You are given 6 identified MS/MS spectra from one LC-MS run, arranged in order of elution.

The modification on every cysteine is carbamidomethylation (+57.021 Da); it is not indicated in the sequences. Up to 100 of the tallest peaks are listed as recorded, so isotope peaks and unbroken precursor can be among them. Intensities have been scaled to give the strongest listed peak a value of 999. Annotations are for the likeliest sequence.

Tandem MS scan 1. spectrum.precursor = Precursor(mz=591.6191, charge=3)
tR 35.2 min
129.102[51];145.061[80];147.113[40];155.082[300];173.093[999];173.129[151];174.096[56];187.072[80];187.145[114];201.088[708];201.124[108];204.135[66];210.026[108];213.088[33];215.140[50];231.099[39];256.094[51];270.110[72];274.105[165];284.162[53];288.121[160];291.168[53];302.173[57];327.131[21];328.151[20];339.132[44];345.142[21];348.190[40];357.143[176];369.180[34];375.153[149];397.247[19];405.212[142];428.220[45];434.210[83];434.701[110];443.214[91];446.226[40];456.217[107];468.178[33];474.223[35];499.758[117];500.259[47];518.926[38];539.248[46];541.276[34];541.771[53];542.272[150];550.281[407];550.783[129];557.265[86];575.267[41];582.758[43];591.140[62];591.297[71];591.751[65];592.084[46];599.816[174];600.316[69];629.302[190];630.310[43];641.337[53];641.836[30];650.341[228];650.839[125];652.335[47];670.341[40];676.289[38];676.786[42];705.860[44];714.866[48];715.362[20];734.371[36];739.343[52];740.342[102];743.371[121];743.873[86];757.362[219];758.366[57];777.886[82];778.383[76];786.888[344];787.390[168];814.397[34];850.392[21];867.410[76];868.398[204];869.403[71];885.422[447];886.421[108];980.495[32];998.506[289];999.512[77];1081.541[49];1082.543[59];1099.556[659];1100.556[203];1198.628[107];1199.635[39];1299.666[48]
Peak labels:
147.113: y1 +K
204.135: y2 +G
291.168: y3 +S
348.190: y4 +G
405.212: y5 +G
542.272: y6 +H
629.302: y7 +S
757.362: y8 +Q
885.422: y9 +Q
443.214: y9++
998.506: y10 +I
499.758: y10++
1099.556: y11 +T
550.281: y11++
1198.628: y12 +V
599.816: y12++
1299.666: y13 +T
650.341: y13++
714.866: y14++ +E
743.371: y15++ +G
786.888: y16++ +S
201.088: b2 +AE
288.121: b3 +S
345.142: b4 +G
129.102: y1-H2O
740.342: y8-NH3
867.410: y9-H2O
868.398: y9-NH3
434.210: y9-H2O++
434.701: y9-NH3++
980.495: y10-H2O
1081.541: y11-H2O
541.276: y11-H2O++
541.771: y11-NH3++
641.337: y13-H2O++
705.860: y14-H2O++
734.371: y15-H2O++
777.886: y16-H2O++
270.110: b3-H2O
327.131: b4-H2O
173.093: a2
145.061: internal-SG
173.129: internal-TV-CO
187.072: internal-GE
187.145: internal-TI-CO
201.124: internal-TV
213.088: internal-ET-H2O
215.140: internal-TI
231.099: internal-ET
256.094: internal-ESG-H2O
274.105: internal-ESG
284.162: internal-TVT-H2O
302.173: internal-TVT
375.153: internal-SGET
174.096: a2 isotope
500.259: y10++ isotope
550.783: y11++ isotope
600.316: y12++ isotope
630.310: y7 isotope
641.836: y13-H2O++ isotope
650.839: y13++ isotope
715.362: y14++ isotope
743.873: y15++ isotope
758.366: y8 isotope
778.383: y16-H2O++ isotope
787.390: y16++ isotope
869.403: y9-NH3 isotope
886.421: y9 isotope
999.512: y10 isotope
1082.543: y11-H2O isotope
1100.556: y11 isotope
1199.635: y12 isotope
Sequences that fit:
- AESGETVTIQQSHGGSGK	99%
Modified residues: none; Formula: C71H117N23O30; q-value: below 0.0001; Neutral mass: 1771.835 Da; Order not fixed by the main ion series: A1-E2

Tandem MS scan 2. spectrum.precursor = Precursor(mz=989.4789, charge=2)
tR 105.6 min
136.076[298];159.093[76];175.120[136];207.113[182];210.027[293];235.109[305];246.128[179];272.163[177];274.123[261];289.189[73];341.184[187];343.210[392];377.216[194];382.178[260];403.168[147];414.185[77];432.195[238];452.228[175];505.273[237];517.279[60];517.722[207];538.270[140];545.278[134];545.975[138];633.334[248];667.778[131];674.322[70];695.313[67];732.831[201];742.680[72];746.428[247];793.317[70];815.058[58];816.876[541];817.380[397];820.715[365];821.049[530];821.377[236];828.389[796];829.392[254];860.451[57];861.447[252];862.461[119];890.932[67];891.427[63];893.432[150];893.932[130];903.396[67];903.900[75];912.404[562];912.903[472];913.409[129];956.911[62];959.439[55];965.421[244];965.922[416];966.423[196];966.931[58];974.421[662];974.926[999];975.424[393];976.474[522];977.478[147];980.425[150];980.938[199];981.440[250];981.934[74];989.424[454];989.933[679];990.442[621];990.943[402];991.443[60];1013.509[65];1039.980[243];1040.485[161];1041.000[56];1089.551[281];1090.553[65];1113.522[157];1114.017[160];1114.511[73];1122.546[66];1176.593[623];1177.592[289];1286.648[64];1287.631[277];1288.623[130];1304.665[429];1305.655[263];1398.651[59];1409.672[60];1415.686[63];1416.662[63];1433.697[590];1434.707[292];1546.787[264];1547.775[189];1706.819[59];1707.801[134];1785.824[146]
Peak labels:
175.120: y1 +R
377.216: y3 +TT
505.273: y4 +Q
633.334: y5 +Q
746.428: y6 +L
861.447: y7 +D
976.474: y8 +D
1089.551: y9 +L
1176.593: y10 +S
1304.665: y11 +Q
1433.697: y12 +E
1546.787: y13 +L
1706.819: y14 +C
272.163: b3 +SAI
432.195: b4 +C
545.278: b5 +L
674.322: b6 +E
959.439: y8-NH3
1286.648: y11-H2O
1287.631: y11-NH3
1415.686: y12-H2O
1416.662: y12-NH3
414.185: b4-H2O
1785.824: b16-H2O
403.168: internal-CLE
977.478: y8 isotope
1090.553: y9 isotope
1177.592: y10 isotope
1288.623: y11-NH3 isotope
1434.707: y12 isotope
Sequences that fit:
- SAICLEQSLDDLQQTTR	99%
Modified residues: only the fixed ones; Formula: C80H136N24O32S; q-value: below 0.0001; Neutral mass: 1976.943 Da; Order not fixed by the main ion series: S1-I3

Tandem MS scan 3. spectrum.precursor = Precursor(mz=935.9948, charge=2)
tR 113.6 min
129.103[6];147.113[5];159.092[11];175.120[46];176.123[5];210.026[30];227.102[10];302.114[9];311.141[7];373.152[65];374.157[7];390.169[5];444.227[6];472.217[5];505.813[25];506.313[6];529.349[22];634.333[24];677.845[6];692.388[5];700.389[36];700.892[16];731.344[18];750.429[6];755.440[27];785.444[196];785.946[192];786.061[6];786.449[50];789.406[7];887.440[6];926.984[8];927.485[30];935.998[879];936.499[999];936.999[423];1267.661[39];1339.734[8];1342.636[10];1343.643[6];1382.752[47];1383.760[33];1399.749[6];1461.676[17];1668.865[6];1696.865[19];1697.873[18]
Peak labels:
175.120: y1 +R
529.349: y5
755.440: y7 +PE
505.813: y9++ +VR
1399.749: y12 +PYE
700.389: y12++
785.444: y14++ +AV
302.114: b2 +WD
373.152: b3 +A
472.217: b4 +V
1342.636: b11
1696.865: b15
1382.752: y12-NH3
444.227: a4
1668.865: a15
926.984: precursor-H2O++
927.485: precursor-NH3++
935.998: precursor++
227.102: internal-PE
390.169: internal-PYE
159.092: immonium W
176.123: y1 isotope
374.157: b3 isotope
506.313: y9++ isotope
700.892: y12++ isotope
785.946: y14++ isotope
786.449: y14++ 2nd isotope
936.499: precursor++ isotope
936.999: precursor++ 2nd isotope
1343.643: b11 isotope
1383.760: y12-NH3 isotope
1697.873: b15 isotope
Sequences that fit:
- WDAVPYEVRPEAGLLR	90%
Modified residues: none; Formula: C86H131N23O24; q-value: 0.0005; Neutral mass: 1869.975 Da; Order not fixed by the main ion series: W1-D2, P5-E7, V8-R9, P10-E11, A12-L15

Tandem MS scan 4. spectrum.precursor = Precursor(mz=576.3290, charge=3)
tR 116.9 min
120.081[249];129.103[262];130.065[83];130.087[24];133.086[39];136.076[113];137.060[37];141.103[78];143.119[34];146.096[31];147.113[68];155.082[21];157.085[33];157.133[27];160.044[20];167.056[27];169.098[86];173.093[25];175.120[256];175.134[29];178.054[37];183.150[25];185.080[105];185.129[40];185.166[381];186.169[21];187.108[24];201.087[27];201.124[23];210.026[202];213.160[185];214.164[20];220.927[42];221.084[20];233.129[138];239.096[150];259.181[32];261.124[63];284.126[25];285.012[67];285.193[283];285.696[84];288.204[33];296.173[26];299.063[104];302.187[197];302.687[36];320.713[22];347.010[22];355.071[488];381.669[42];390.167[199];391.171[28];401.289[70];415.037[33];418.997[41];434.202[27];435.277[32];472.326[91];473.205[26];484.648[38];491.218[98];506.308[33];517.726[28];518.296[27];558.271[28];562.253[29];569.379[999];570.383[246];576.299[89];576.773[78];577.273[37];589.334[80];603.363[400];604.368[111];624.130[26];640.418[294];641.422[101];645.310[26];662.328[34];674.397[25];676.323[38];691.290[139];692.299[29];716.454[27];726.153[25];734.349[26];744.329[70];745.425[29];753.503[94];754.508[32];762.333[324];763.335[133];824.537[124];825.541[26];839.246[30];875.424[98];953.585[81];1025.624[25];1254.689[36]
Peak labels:
175.120: y1 +R
288.204: y2 +L
401.289: y3 +L
472.326: y4 +A
569.379: y5 +P
285.193: y5++
640.418: y6 +A
320.713: y6++
753.503: y7 +L
824.537: y8 +A
953.585: y9 +E
213.160: b2 +IV
185.166: a2
390.167: internal-PYE
491.218: internal-PYET
562.253: internal-PYETA
136.076: immonium Y
186.169: a2 isotope
214.164: b2 isotope
285.696: y5++ isotope
391.171: internal-PYE isotope
570.383: y5 isotope
641.422: y6 isotope
754.508: y7 isotope
825.541: y8 isotope
Sequences that fit:
- IVPYETAEALAPALLR	99%
Modified residues: none; Formula: C80H131N19O23; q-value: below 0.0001; Neutral mass: 1725.965 Da; Order not fixed by the main ion series: I1-V2, P3-A7

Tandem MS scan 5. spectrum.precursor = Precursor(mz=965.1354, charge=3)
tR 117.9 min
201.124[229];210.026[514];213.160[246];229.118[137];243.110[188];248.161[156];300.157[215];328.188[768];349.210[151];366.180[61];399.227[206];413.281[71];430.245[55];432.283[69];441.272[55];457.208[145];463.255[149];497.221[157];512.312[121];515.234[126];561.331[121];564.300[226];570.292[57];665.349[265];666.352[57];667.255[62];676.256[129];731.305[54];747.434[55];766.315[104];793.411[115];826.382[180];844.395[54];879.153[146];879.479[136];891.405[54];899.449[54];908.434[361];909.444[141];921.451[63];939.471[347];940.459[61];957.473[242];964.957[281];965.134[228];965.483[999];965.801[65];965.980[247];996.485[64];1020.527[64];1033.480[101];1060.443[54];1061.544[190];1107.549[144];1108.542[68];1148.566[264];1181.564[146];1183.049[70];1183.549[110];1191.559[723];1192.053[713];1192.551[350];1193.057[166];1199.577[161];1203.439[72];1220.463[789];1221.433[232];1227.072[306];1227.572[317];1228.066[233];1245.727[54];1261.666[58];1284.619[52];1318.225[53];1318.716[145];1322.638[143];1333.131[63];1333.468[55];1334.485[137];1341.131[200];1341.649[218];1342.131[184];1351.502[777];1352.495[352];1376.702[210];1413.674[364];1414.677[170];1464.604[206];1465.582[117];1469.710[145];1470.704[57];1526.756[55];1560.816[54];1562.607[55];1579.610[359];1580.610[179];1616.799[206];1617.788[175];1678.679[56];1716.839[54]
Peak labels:
432.283: y4
561.331: y5 +E
747.434: y7 +SV
1020.527: y10 +GSE
1107.549: y11 +S
1322.638: y13 +TN
1469.710: y14 +F
1616.799: y15 +F
1191.559: y22++
1227.072: y23++ +A
1341.131: y25++ +DI
213.160: b2 +LV
328.188: b3 +D
441.272: b4 +I
512.312: b5 +A
1183.049: y22-NH3++
965.134: precursor+++
300.157: internal-DIA
399.227: internal-VDIA
667.255: internal-PEGMDH
1183.549: y22-NH3++ isotope
1192.053: y22++ isotope
1192.551: y22++ 2nd isotope
1193.057: y22++ 3rd isotope
1227.572: y23++ isotope
1228.066: y23++ 2nd isotope
1470.704: y14 isotope
Sequences that fit:
- LVDIAPEGMDHVFFTNSGSESVETALK	99%
Modified residues: none; Formula: C127H197N31O44S; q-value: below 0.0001; Neutral mass: 2892.384 Da; Order not fixed by the main ion series: L1-V2, P6-V12, T15-N16, G18-E20, S21-V22, T24-K27

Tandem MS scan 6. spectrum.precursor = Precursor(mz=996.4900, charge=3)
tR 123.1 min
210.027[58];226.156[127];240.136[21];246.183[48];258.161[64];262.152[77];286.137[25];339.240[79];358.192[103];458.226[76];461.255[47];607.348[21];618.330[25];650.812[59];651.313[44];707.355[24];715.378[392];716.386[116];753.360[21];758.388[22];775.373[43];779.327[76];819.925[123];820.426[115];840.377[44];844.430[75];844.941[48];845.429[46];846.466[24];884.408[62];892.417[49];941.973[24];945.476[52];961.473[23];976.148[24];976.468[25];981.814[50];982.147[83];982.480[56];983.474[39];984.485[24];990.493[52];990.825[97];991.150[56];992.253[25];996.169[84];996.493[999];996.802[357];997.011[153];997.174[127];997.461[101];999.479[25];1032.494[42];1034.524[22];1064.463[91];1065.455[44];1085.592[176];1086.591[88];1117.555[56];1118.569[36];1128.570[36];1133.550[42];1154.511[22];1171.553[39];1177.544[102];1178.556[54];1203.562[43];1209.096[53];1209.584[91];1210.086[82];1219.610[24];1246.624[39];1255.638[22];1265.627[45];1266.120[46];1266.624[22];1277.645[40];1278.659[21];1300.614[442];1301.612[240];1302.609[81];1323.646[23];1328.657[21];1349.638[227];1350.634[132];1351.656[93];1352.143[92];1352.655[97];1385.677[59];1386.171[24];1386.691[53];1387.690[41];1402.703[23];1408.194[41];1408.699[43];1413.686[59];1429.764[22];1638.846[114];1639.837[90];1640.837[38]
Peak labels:
461.255: y3 +WQK
753.360: y5 +YE
884.408: y6 +M
1203.562: y9 +GYV
1300.614: y10 +P
650.812: y10++
1413.686: y11 +L
707.355: y11++
1638.846: y13 +PK
819.925: y13++
1034.524: y17++
1209.096: y20++ +SFD
1265.627: y21++ +I
1351.656: y23++ +GD
1408.194: y24++ +L
458.226: b5
1349.638: b13
844.430: b16++ +PKL
961.473: y16-NH3++
990.493: precursor-H2O+++
996.493: precursor+++
339.240: internal-PKL
651.313: y10++ isotope
820.426: y13++ isotope
990.825: precursor-H2O+++ isotope
1266.120: y21++ isotope
1266.624: y21++ 2nd isotope
1301.612: y10 isotope
1302.609: y10 2nd isotope
1350.634: b13 isotope
1408.699: y24++ isotope
1639.837: y13 isotope
1640.837: y13 2nd isotope
Sequences that fit:
- TALGDISFDEKGDPKLPGYVMYEWQK	90%
Modified residues: none; Formula: C137H203N31O42S; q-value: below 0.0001; Neutral mass: 2986.448 Da; Order not fixed by the main ion series: T1-A2, G4-D5, S7-D9, E10-D13, P14-K15, G18-V20, Y22-E23, W24-K26

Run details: The digesting enzyme was trypsin. Instrument: Q Exactive.